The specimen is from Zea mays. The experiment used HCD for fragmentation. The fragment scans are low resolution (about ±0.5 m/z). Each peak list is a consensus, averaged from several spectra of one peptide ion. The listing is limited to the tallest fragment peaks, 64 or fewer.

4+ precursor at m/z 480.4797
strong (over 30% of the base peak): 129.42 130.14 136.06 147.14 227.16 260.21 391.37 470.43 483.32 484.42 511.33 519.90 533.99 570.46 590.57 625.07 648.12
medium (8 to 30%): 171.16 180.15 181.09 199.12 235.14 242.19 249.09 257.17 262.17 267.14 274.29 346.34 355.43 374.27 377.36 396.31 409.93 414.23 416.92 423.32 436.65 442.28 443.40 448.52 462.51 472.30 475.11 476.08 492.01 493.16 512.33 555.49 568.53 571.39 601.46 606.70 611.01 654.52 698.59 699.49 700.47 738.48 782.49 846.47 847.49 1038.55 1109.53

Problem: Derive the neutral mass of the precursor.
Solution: A neutral mass of 1917.890 Da follows from (m/z − 1.00728) × 4.

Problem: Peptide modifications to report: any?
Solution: No.

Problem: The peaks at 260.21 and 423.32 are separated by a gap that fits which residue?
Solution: The observed gap, 163.11, agrees with the residue mass of tyrosine (Y), 163.06.

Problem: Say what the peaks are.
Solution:
147.14 y1
260.21 y2
423.32 y3
570.46 y4
1038.55 y8
519.90 y8^2+
1109.53 y9
555.49 y9^2+
654.52 y11^2+
199.12 b2
355.43 b6^2+
130.14 y1-NH3
242.19 y2-H2O
171.16 a2
606.70 b11^2+ or y15^3+
136.06 Y immonium
571.39 y4 13C

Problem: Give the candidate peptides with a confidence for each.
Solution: TPEFHPTASDEHFYLK - 99%

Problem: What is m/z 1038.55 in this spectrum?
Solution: m/z 1038.55 is due to y8, that is, the last 8 residues (SDEHFYLK), charge 1+.

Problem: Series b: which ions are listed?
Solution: b2 and b6.